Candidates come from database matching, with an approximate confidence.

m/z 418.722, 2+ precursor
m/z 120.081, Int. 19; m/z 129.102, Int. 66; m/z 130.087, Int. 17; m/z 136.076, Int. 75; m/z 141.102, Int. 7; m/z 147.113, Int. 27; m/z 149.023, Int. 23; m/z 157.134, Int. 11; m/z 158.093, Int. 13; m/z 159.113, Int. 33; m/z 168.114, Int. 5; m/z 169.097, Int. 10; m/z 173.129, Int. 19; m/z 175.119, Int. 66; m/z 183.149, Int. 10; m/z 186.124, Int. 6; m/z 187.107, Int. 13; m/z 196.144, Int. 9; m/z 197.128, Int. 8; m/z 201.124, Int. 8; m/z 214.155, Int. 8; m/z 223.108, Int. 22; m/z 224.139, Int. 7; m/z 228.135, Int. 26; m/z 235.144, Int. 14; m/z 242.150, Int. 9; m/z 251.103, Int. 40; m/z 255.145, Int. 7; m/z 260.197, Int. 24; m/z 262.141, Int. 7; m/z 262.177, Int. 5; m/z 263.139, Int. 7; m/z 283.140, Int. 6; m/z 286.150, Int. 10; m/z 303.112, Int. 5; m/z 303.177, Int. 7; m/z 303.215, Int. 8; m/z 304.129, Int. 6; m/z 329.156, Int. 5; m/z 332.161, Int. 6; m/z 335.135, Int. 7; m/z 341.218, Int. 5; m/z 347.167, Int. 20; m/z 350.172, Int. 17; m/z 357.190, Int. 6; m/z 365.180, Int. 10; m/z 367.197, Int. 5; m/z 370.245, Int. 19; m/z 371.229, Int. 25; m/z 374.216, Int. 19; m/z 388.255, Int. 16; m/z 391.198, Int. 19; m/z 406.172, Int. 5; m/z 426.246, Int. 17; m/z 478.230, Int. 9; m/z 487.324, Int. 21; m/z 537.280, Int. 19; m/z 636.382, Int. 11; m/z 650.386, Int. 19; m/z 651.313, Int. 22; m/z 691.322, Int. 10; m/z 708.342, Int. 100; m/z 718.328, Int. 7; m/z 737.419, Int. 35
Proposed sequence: KGNYAQR
Certainty: confident, 99%
Mods: none
Elemental formula: C35H57N13O11
Share of listed intensity explained: 35%
Source protein: Histone H2A (hta1, Q4WWC6)
Residues: 38-44
Organism: Aspergillus fumigatus
Precursor neutral mass: 835.429 Da
Stretches of unproven order: none
Fragment assignments:
* 136.076 = Imm-Y
* 158.093 = y1-NH3
* 168.114 = b2-H2O
* 169.097 = b2-NH3
* 175.119 = y1
* 186.124 = b2
* 283.140 = b3-NH3
* 286.150 = y2-NH3
* 303.177 = y2
* 335.135 = int. GNY
* 357.190 = y3-NH3
* 374.216 = y3
* 406.172 = int. GNYA
* 537.280 = y4
* 651.313 = y5
* 691.322 = y6-NH3
* 708.342 = y6

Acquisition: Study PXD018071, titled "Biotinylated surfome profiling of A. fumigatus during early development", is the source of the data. Taxonomy: Aspergillus fumigatus CEA10. Experimental condition: strain: CEA10; extract: SDS buffer extract. Protease for the digest: trypsin. Mass spectrometer used: Q Exactive HF.